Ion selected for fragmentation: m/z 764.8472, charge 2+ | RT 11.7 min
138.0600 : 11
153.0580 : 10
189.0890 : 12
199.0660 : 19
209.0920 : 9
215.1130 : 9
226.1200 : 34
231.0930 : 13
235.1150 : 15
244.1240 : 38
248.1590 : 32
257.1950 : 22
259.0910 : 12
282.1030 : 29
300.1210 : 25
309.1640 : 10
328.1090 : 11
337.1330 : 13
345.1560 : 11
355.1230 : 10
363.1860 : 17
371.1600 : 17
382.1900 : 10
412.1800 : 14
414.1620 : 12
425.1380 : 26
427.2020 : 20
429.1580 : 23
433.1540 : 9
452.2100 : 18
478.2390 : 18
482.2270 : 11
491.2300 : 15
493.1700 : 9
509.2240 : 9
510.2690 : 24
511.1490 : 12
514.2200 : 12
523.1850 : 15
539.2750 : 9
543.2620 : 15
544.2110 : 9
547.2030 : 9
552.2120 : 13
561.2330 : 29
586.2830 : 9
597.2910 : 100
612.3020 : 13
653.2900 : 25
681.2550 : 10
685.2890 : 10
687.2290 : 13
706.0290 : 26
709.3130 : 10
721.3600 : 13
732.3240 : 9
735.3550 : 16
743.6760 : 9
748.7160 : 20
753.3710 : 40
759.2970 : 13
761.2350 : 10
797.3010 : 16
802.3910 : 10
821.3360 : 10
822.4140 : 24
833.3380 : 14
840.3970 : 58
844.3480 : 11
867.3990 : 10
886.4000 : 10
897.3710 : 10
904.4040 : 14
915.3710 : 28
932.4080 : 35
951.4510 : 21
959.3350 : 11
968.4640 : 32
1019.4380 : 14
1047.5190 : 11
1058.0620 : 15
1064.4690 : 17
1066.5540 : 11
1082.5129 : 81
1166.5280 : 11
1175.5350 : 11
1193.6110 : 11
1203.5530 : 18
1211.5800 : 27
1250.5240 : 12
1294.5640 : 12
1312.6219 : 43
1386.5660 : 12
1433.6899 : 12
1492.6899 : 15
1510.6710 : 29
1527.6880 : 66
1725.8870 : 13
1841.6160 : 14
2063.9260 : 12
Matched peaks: 248.16: y2 +KT | 363.19: y3 +D | 510.27: y4 +F | 597.29: y5 +S | 753.37: y7 +GV | 840.40: y8 +S | 968.46: y9 +Q | 1082.51: y10 +N | 1211.58: y11 +E | 1312.62: y12 +T | 561.23: b5 | 833.34: b8 +QSG | 932.41: b9 +V | 1019.44: b10 +S | 1166.53: b11 +F | 735.36: y7-H2O | 822.41: y8-H2O | 412.18: y8-NH3++ | 951.45: y9-NH3 | 1064.47: y10-H2O | 1294.56: y12-H2O | 199.07: b2-H2O | 300.12: b3-H2O | 429.16: b4-H2O | 544.21: b5-NH3 | 759.30: b7-NH3 | 915.37: b9-NH3 | 189.09: a2 | 904.40: a9 | 478.24: int(SFDK)
Top candidate: DTTENQSGVSFDKT (very strong)
Elemental formula: C62H97N17O28
Matched intensity: 44%
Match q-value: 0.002
Organism: Homo sapiens
Observed mass: 1527.680 Da

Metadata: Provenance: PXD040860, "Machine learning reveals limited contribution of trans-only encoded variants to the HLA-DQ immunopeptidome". The biological source of the sample is Homo sapiens. Experimental condition: run type: fraction series; strain: IHW09031; material: HLA-homozygous B lymphoblastoid cells; medium: RPMI with 15% fetal bovine serum and sodium pyruvate; extract: HLA-DQ-bound peptides (SPVL3 antibody affinity eluate); fraction: RP-HPLC fraction 16. Peptides analyzed as is, no protease digest. Spectra were acquired on TripleTOF 5600.